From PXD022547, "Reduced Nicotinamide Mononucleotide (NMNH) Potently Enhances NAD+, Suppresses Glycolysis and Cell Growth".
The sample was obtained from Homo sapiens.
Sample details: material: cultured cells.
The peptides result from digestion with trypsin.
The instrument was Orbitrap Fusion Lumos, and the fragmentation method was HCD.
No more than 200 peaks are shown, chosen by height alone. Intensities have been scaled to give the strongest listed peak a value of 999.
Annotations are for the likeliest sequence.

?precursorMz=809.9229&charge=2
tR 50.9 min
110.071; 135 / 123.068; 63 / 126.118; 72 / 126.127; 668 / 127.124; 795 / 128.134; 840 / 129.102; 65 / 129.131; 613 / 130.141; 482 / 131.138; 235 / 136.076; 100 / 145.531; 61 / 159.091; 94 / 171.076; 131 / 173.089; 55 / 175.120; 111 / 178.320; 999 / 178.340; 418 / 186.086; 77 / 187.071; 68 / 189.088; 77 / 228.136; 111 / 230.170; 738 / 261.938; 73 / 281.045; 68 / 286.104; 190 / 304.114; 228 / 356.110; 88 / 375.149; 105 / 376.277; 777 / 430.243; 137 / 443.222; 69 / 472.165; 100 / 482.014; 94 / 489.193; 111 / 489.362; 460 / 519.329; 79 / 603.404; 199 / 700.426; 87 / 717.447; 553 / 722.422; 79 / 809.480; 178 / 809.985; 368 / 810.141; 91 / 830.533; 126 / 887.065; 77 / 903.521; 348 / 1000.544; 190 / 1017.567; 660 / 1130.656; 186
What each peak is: y1 376.277, y2 489.362, y3 603.404, y4 717.447, y5 903.521, y6 1017.567, y7 1130.656, b2 189.088, b3 304.114, b4 375.149, b5 489.193, y4-17 700.426, y6-17 1000.544, b2-18 171.076, b3-18 286.104, b5-17 472.165, internal AN 186.086, internal DA 187.071, internal NI 228.136, W immonium 159.091, cleaved tag 230.170, tag reporter 126.118, tag reporter 126.127, tag reporter 127.124, tag reporter 128.134, tag reporter 129.131, tag reporter 130.141, tag reporter 131.138
Top hit: TSDANINWNNLK[+229.1629]
Probability correct: 0.99
Runners-up: none close
PTMs: a TMT 6/10/11-plex tag on K12
Theoretical neutral mass: 1617.8314 Da
Protein's organism: Bos taurus
Measured neutral mass: 1617.831 Da
Order taken from the database: T1-S2